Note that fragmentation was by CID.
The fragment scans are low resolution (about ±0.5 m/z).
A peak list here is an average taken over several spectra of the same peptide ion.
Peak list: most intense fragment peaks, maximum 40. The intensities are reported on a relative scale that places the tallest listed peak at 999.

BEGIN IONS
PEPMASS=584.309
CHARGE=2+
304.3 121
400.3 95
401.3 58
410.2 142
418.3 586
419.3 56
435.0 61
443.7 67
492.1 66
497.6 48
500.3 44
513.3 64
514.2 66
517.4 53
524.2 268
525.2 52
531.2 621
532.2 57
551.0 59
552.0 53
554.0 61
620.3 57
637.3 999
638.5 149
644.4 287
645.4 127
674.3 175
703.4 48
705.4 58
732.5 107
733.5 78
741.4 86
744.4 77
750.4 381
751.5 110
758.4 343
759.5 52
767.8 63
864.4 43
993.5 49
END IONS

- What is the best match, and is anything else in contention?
  Q(pyro)GLQNLLNER
Match confidence: 0.99
Lower-ranked matches: nothing close

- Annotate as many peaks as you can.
  y(2) at 304.3 | y(3) at 418.3 | y(4) at 531.2 | y(5) at 644.4 | y(6) at 758.4 | y(7)++ at 443.7 | y(8)++ at 500.3 | b(4) at 410.2 | b(5) at 524.2 | b(6) at 637.3 | b(7) at 750.4 | b(8) at 864.4 | b(9) at 993.5 | y(4)-H2O at 513.3 | y(4)-NH3 at 514.2 | y(6)-NH3 at 741.4 | b(6)-NH3 at 620.3 | b(7)-H2O at 732.5 | y(3) iso1 at 419.3 | b(5) iso1 at 525.2 | y(4) iso1 at 532.2 | y(5) iso1 at 645.4 | b(7) iso1 at 751.5 | y(6) iso1 at 759.5